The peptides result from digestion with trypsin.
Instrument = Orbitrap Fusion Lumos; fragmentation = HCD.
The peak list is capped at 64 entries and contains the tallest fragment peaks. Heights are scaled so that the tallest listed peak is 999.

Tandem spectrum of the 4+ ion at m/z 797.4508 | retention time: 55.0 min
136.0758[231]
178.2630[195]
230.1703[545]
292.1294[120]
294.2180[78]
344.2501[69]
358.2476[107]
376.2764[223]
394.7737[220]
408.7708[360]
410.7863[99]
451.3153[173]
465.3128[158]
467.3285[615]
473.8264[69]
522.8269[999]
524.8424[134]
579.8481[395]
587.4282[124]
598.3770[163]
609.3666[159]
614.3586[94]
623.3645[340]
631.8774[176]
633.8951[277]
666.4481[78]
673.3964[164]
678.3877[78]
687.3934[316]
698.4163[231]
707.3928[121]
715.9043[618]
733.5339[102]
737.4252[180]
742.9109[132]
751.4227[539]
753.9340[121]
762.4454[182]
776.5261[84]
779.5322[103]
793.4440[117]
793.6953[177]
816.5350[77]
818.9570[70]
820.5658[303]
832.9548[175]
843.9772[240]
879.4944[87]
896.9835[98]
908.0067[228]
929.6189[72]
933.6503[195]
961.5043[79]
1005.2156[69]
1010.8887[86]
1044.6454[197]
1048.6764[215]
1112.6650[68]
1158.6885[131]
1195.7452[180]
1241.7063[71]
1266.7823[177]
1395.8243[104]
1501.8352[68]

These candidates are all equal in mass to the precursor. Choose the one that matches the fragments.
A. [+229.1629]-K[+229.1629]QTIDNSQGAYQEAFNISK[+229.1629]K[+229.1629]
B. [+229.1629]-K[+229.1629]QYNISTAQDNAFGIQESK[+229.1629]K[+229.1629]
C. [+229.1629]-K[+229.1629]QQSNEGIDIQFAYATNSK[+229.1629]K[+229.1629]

A, sequence [+229.1629]-K[+229.1629]QTIDNSQGAYQEAFNISK[+229.1629]K[+229.1629]. The counts of b and y ions that match are 25 for A, 8 for B and 7 for C.

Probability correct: 99%
Fragment assignments: 376.2764 y(1), 733.5339 y(2), 820.5658 y(3), 410.7863 y(3)++, 933.6503 y(4), 467.3285 y(4)++, 587.4282 b(1), 294.2180 b(1)++, 358.2476 b(2)++, 816.5350 b(3), 408.7708 b(3)++, 929.6189 b(4), 465.3128 b(4)++, 1044.6454 b(5), 522.8269 b(5)++, 1158.6885 b(6), 579.8481 b(6)++, 623.3645 b(7)++, 687.3934 b(8)++, 715.9043 b(9)++, 1501.8352 b(10), 751.4227 b(10)++, 832.9548 b(11)++, 896.9835 b(12)++, 961.5043 b(13)++, 614.3586 b(7)-H2O++, 678.3877 b(8)-H2O++, 707.3928 b(9)-NH3++, 742.9109 b(10)-NH3++, 292.1294 internal YQ, 136.0758 Imm-Y, 230.1703 cleaved tag